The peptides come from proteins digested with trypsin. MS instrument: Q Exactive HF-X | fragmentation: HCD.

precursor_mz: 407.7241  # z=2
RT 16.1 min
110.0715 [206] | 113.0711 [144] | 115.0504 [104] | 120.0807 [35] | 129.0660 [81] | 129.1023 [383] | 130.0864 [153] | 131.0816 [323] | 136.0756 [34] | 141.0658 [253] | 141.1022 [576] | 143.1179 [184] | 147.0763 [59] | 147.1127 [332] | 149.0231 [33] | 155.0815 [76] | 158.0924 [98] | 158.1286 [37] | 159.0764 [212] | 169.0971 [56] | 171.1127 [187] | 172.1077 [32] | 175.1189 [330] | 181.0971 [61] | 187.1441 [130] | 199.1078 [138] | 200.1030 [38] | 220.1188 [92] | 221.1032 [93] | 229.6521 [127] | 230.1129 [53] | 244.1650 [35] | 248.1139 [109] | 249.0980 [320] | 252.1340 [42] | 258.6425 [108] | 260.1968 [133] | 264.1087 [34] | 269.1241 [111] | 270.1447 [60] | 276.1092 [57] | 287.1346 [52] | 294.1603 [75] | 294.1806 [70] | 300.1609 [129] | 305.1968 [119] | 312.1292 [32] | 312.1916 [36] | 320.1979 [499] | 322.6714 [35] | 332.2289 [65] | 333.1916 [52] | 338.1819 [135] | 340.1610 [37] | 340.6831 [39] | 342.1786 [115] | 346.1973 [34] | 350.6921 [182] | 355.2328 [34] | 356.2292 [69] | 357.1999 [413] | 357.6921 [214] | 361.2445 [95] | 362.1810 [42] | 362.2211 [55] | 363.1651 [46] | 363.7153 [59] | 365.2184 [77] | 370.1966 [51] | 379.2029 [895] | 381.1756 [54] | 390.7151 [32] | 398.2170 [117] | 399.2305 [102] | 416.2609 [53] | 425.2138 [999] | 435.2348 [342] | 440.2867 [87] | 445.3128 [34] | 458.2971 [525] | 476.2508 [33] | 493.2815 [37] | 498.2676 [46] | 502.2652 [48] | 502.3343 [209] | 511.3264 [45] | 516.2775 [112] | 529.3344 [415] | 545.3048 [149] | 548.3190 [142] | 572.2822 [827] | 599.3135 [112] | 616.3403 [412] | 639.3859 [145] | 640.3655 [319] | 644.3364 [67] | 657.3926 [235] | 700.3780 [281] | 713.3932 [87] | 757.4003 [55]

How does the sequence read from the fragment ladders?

For the precursor at m/z 407.7241 in charge state 2+, the neutral mass is 813.434 Da.

The y series is read from the C-terminus and starts from water plus a proton (19.018):
y1 175.1189: +156.1011 = R
y3 416.2609: +241.1420 = a gap that fits L/I + Q (order open)
y4 545.3048: +129.0439 = E
y5 616.3403: +71.0355 = A
y6 713.3932: +97.0529 = P
Delta mass, final y ion to intact peptide (MH+): 101.05 = T

The b series goes from the N-terminus, and its starting value is a proton (1.007):
b2 199.1078: +198.1005 = a gap that fits P + T (order open)
b3 270.1447: +71.0369 = A

Putting the steps together: TPAE(241.1420 Da)R. This is not a full sequence.

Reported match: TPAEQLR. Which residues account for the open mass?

QL weighs 241.143, for the gap of 241.1420.
Calculated mass 813.434 Da; observed 813.434 Da.

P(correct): 0.98
What each peak is: 357.1999 = y6++, 616.3403 = y5, 175.1189 = y1, 171.1127 = a2, 545.3048 = y4, 199.1078 = b2, 300.1609 = y5-NH3++, 599.3135 = y5-NH3, 399.2305 = y3-NH3, 158.0924 = y1-NH3, 713.3932 = y6, 181.0971 = b2-H2O, 270.1447 = b3, 381.1756 = b4-H2O, 416.2609 = y3, 252.1340 = b3-H2O